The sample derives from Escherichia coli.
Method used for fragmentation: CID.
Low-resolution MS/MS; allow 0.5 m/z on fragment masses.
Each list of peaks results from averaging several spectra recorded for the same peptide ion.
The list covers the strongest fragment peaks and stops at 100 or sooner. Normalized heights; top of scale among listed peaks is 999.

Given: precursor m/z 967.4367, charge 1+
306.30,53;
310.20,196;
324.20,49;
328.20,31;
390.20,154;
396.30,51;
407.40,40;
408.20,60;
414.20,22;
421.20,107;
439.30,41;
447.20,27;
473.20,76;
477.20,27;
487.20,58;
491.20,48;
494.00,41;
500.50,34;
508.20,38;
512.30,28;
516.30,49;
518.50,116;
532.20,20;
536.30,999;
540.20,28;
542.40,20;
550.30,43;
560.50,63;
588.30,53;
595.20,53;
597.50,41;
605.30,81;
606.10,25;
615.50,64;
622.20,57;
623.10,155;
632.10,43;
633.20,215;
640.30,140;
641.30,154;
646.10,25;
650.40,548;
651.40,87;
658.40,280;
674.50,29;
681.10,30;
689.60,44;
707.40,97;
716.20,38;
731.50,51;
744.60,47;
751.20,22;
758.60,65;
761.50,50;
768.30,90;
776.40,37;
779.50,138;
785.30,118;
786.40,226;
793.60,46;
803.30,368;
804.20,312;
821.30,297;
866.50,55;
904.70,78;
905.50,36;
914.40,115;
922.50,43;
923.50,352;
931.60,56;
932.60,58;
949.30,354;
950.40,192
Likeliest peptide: TSENPEYK, 0.99
Mods: none; Chemical formula: C41H62N10O17; Source protein: Lactoylglutathione lyase (gloA, P0AC81); Protein positions: 31-38; Organism: Escherichia coli
Peak annotations: y2 at 310.20 | y3-H2O at 421.20 | y4 at 536.30 | b6-H2O at 640.30 | y5 at 650.40 | y5 iso1 at 651.40 | b6 at 658.40 | y6 at 779.50 | b7-H2O at 803.30 | b7 at 821.30 | precursor-H2O at 949.30